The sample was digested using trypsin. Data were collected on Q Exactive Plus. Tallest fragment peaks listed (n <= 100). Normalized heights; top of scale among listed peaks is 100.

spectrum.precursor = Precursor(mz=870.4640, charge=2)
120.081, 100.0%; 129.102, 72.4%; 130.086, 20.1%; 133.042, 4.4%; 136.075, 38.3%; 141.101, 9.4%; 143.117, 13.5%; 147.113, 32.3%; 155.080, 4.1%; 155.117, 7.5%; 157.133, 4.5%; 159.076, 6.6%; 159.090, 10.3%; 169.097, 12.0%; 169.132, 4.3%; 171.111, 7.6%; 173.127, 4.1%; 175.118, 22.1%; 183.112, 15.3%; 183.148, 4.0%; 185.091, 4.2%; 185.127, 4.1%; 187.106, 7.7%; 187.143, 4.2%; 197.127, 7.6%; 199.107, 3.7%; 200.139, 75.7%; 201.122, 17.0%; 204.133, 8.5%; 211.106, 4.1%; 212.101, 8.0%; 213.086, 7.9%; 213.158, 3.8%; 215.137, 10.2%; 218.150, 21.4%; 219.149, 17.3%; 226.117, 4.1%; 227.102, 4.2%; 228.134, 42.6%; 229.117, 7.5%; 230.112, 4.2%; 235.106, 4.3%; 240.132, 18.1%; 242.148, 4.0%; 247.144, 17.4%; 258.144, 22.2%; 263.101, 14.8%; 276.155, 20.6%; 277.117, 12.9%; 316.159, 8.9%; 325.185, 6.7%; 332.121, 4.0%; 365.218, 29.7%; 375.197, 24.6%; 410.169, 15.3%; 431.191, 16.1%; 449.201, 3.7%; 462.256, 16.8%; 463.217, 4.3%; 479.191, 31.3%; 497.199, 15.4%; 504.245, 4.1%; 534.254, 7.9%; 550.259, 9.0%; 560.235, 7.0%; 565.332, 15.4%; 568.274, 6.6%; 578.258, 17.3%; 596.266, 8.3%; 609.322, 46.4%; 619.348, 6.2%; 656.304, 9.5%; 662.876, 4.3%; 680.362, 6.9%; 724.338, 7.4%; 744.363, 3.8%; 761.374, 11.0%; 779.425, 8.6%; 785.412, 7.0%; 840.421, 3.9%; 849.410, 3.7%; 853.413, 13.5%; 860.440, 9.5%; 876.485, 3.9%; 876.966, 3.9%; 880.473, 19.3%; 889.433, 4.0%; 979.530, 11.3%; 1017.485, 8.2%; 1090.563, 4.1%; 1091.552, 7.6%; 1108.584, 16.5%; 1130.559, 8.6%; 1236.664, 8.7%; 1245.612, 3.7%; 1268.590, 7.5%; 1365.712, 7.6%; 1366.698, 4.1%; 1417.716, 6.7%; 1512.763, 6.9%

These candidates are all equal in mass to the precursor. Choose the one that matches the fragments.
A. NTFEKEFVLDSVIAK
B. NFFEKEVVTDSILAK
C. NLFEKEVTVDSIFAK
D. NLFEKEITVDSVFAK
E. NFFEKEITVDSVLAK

C
Matching b and y ions: 3 for A, 2 for B, 16 for C, 11 for D and 3 for E.

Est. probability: 0.99
Explained peaks:
  120.081 imm(F)
  129.102 y1-18
  130.086 y1-17
  147.113 y1
  200.139 a2
  201.122 y2-17
  211.106 b2-17
  218.150 y2
  228.134 b2
  365.218 y3
  375.197 b3
  463.217 DSIF internal
  504.245 b4
  534.254 FEKE internal
  565.332 y5
  680.362 y6
  744.363 b6-17
  761.374 b6
  779.425 y7
  860.440 b7
  880.473 y8
  979.530 y9
  1090.563 y10-18
  1091.552 y10-17
  1108.584 y10
  1236.664 y11
  1245.612 b11-17
  1365.712 y12